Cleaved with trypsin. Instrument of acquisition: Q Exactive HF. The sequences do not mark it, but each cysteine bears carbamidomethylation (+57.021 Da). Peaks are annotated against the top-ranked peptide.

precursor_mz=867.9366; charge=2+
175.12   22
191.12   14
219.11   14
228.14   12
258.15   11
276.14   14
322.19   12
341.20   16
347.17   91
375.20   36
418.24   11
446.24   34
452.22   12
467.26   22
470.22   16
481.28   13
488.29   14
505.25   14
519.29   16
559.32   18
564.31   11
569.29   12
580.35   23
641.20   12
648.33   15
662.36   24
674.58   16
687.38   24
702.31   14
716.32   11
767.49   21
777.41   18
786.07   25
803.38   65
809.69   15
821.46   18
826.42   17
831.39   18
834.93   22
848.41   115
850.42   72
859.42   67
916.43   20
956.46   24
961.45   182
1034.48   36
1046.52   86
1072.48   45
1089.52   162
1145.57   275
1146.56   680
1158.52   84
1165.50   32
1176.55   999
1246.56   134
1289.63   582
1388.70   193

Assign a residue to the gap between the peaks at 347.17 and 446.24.
The peaks are 99.07 apart, matching valine (V) with residue mass 99.07.

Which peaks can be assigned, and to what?
175.12: y1 +R
375.20: y3 +AE
488.29: y4 +L
687.38: y6 +QA
961.45: y8 +NC
1089.52: y9 +Q
1289.63: y11 +IS
1388.70: y12 +V
219.11: b2 +AF
347.17: b3 +Q
446.24: b4 +V
559.32: b5 +I
1176.55: b10
1072.48: y9-NH3
1158.52: b10-H2O
191.12: a2
418.24: a4
859.42: prec-NH3(2+)
228.14: int. QV
276.14: int. FQ

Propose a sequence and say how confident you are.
{"AFQVISQNCQALAER": "confident, 99%"}

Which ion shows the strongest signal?
The peak at m/z 1176.55 comes from b10, that is, the first 10 residues (AFQVISQNCQ), charge 1+.

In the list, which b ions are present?
b2, b3, b4, b5 and b10.

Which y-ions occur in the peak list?
y1, y3, y4, y6, y8, y9, y11 and y12.

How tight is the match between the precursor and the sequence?
The calculated m/z is 867.9332, so the error is +3.9 ppm.